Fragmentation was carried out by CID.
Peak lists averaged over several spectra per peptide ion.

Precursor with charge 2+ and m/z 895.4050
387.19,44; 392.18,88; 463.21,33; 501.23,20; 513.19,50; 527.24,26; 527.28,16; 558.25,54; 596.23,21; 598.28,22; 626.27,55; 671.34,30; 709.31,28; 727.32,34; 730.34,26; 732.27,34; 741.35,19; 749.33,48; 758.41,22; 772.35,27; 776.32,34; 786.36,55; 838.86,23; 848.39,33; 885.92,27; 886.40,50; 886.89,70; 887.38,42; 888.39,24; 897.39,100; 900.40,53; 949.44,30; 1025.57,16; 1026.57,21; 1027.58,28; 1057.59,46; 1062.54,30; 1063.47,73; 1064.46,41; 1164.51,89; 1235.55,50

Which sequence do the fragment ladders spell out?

The precursor ion at m/z 895.4050 carries charge 2+, so its neutral mass is 1788.795 Da.

The y-ion series, read from the C-terminus, with a start of 19.018 (water plus a proton):
y 387.19: +368.17 = a gap, left open
y 501.23: +114.04 = N
y 558.25: +57.02 = G
y 671.34: +113.09 = L/I
y 786.36: +115.02 = D
y 900.40: +114.04 = N
y 1063.47: +163.07 = Y
y 1164.51: +101.04 = T
y 1235.55: +71.04 = A
Whole peptide (MH+) minus the last y ion: 554.25 = a gap, left open

b ions: N-terminus first, starting mass one proton (1.007):
b 392.18: +391.17 = a gap, left open
b 626.27: +234.09 = a mass that would fit A + Y, or F + S
b 727.32: +101.05 = T

The complement of y 1235.55 lies 163.08 from b 392.18: Y

Sequence with mass gaps: [gap 391.17]YATYNDLGN[gap 368.17]. I and L are not distinguished.

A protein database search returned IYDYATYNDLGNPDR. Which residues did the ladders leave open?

The gap of 391.17 is IYD, calculated 391.174.
The gap of 368.17 is PDR, calculated 368.181.
Peptide mass: 1788.795 Da (calculated).

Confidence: 0.99
Peaks accounted for: y3 (387.19) | b3 (392.18) | y4 (501.23) | int(YDYA) (513.19) | y5 (558.25) | a5 (598.28) | b5 (626.27) | y6 (671.34) | b6-H2O (709.31) | b6 (727.32) | y7 (786.36) | y14++ (838.86) | precursor-H2O++ (886.40) | precursor-NH3++ (886.89) | precursor-NH3++ 13C (887.38) | y8 (900.40) | y9 (1063.47) | y9 13C (1064.46) | y10 (1164.51) | y11 (1235.55)